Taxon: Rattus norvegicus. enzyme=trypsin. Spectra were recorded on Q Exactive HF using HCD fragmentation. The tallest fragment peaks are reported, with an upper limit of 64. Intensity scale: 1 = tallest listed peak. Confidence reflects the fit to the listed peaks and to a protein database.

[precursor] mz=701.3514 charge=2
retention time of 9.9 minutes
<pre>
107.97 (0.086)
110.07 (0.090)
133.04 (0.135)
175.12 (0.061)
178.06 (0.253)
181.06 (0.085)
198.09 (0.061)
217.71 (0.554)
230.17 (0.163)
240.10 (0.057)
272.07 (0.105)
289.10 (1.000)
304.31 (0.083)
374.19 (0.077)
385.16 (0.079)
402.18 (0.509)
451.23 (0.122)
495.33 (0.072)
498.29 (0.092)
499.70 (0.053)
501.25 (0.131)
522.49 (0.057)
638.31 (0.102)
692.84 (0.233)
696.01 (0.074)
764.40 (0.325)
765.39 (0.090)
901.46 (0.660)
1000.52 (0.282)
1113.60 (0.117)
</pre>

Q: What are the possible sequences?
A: C[Carbamidomethyl]QIVHK[TMT6plex]NNC[Carbamidomethyl]
Reliability: confident, 99%

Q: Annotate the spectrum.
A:
110.07 immonium H
133.04 a1
230.17 tag ion
272.07 b2-NH3
289.10 b2
374.19 a3
385.16 b3-NH3
402.18 b3
451.23 y5(2+)
495.33 internal HK[TMT6plex]
498.29 b6(2+)
501.25 b4
638.31 b5
692.84 prec-NH3(2+)
764.40 y4
901.46 y5
1000.52 y6
1113.60 y7